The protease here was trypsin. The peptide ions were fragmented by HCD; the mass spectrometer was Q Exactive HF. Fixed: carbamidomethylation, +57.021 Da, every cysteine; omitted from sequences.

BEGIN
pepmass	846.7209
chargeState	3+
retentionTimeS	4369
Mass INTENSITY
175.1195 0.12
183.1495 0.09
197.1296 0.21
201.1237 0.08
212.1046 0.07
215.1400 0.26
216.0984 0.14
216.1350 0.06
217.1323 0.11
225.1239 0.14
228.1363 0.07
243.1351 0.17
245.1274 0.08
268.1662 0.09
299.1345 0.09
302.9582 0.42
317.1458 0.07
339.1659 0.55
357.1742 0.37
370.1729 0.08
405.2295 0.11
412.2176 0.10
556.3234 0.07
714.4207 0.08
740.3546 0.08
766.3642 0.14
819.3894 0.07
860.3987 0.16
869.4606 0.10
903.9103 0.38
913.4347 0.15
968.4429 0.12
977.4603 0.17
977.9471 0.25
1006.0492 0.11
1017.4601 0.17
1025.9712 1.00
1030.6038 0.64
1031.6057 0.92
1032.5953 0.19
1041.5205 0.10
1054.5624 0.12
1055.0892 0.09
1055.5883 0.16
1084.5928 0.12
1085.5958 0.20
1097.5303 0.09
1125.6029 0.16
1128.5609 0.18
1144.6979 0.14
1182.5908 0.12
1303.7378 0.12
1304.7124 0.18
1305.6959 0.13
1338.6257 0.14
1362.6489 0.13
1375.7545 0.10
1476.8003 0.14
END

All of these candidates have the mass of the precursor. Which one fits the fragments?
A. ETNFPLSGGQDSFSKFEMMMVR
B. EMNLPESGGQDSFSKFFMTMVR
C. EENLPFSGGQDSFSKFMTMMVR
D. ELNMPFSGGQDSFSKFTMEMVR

D
The matched b and y ions number 3 for A, 4 for B, 3 for C and 13 for D.

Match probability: 99%
Assigned peaks: 175.12 = y1 | 215.14 = a2 | 216.14 = internal-SK | 217.13 = internal-PF-CO | 225.12 = b2-H2O | 228.14 = internal-LN | 243.14 = b2 | 245.13 = internal-PF | 339.17 = b3-H2O | 357.17 = b3 | 405.23 = y3 | 766.36 = y6 | 860.40 = y15++ | 903.91 = y16++ | 913.43 = y7 | 968.44 = y17-H2O++ | 977.46 = y17++ | 1017.46 = y18-NH3++ | 1025.97 = y18++ | 1041.52 = y8 | 1128.56 = y9 | 1362.65 = y11